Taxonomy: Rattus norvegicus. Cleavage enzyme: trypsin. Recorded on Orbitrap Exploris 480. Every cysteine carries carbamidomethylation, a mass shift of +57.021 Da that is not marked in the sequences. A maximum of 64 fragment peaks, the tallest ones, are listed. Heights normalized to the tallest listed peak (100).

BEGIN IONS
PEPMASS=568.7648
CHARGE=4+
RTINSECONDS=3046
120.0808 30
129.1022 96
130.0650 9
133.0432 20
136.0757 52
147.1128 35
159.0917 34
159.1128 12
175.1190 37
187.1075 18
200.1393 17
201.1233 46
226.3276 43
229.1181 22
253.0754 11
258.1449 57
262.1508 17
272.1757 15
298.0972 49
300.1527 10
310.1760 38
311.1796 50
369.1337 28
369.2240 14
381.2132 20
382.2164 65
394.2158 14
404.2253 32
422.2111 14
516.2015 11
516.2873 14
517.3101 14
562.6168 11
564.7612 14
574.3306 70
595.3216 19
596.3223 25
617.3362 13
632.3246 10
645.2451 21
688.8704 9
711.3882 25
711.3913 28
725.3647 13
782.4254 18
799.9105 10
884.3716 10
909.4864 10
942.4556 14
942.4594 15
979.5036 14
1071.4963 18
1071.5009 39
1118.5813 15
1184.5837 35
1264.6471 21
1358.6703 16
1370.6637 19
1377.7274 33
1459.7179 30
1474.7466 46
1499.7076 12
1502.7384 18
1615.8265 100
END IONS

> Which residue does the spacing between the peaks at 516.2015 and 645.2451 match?
Subtraction gives 129.0436, which matches the residue mass of glutamate (E) (129.0426).

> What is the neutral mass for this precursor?
2271.030 Da. Working: subtract the proton mass 1.00728 from the m/z, then multiply by 4.

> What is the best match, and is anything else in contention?
  CHAFEKEWIECAHGIGATR: 99%

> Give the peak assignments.
574.3306 (y6+) | 298.0972 (b2+) | 1071.5009 (y10+) | 175.1190 (y1+) | 1184.5837 (y11+) | 159.0917 (Imm-W) | 404.2253 (y4+) | 120.0808 (Imm-F) | 369.1337 (b3+) | 711.3882 (y7+) | 645.2451 (b5+) | 133.0432 (a1+) | 1370.6637 (y12+) | 782.4254 (y8+) | 942.4556 (y9+) | 517.3101 (y5+) | 1499.7076 (y13+) | 516.2015 (b4+) | 884.3716 (b7-H2O+)

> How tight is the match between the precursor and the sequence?
Theory gives m/z 568.7651; the error is then -0.5 ppm.

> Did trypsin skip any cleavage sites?
1, after K6.